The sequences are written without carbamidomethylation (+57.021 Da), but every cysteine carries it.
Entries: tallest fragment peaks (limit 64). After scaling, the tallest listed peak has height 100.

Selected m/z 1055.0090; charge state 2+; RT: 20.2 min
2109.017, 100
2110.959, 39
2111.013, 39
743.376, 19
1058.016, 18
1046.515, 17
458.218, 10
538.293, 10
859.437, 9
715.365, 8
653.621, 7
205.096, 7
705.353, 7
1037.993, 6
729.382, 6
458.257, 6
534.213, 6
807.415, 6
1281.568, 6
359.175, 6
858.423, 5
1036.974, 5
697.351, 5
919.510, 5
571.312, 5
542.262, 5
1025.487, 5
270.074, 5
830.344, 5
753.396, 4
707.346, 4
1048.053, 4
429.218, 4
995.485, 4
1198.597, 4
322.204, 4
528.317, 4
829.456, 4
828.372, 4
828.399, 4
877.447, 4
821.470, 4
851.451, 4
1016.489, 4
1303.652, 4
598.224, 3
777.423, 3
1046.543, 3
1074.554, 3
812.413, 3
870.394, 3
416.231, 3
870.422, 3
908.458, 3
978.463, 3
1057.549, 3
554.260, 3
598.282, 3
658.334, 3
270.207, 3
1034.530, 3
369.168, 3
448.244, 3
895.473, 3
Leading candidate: ALGESLSAVM(+15.99)FEGPGEELTR
Chance of being right: 90%
Alternative assignments: -
Molecular formula: C90H145N23O33S
Bond coverage: 6 of 19
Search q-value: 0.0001
Order not fixed by the main ion series: A1-S5, M10-E12, G13-R20
Fragment matches:
858.423 → y8
1281.568 → y11
458.218 → b5
571.312 → b6
658.334 → b7
729.382 → b8
1046.515 → prec-NH3²⁺

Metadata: Biological source: Akkermansia muciniphila ATCC BAA-835. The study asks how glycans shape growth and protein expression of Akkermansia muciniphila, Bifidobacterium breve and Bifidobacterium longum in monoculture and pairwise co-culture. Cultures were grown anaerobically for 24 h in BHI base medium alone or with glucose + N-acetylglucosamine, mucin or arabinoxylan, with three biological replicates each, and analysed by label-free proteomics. The protease used was trypsin. Instrument = timsTOF Pro.